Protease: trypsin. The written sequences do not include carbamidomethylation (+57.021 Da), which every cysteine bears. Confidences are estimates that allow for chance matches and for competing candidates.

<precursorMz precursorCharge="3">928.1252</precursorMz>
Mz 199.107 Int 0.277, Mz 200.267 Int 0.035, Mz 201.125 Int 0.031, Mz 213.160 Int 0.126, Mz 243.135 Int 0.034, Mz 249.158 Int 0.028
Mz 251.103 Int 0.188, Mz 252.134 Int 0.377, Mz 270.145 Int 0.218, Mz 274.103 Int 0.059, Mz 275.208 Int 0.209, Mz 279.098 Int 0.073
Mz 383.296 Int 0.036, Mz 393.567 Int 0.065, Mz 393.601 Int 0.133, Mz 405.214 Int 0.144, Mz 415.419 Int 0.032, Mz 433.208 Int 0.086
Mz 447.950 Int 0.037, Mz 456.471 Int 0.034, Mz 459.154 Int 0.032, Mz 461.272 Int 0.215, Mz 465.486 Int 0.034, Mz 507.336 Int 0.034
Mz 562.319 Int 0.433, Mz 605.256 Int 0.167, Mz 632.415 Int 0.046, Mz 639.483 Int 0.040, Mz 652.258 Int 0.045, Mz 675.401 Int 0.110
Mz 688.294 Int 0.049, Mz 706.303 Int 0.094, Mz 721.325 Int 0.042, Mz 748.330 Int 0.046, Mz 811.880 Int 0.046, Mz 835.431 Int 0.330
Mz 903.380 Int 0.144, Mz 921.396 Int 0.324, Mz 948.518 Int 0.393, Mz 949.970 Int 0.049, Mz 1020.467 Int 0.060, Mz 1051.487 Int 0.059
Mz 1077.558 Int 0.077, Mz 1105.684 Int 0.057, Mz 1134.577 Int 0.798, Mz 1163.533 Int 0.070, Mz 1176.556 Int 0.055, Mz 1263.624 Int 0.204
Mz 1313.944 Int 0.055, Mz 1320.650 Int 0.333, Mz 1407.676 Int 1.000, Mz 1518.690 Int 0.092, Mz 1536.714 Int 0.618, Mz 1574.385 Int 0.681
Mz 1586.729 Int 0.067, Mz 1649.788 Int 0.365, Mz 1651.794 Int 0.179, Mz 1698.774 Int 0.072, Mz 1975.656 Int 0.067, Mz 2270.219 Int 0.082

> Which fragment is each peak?
PT internal (199.107), b2 (213.160), LE internal (243.135), PTA-H2O internal (252.134), PTA internal (270.145), GDT internal (274.103), y2 (275.208), PTAY internal (433.208), y4 (461.272), y5 (562.319), PTAYGD internal (605.256), y6 (675.401), y7 (835.431), y8 (948.518), y9 (1077.558), y10 (1134.577), y11 (1263.624), y12 (1320.650), y13 (1407.676), y14 (1536.714), y15 (1649.788)

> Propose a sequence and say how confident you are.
{"LVPTAYGDTSQLESGEGELCITGEKK": 0.90}

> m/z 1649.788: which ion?
Ion: y15. m/z: 1649.788. Corresponds to the last 15 residues (LESGEGELCITGEKK), charge 1+.

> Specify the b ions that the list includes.
b2.

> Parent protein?
cysteine--tRNA ligase (A0A3Q0KSS9), residues 302 to 327 (not unique: other genes encoding it, 1).

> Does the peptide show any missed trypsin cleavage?
Yes, 1; the enzyme did not cut after K25.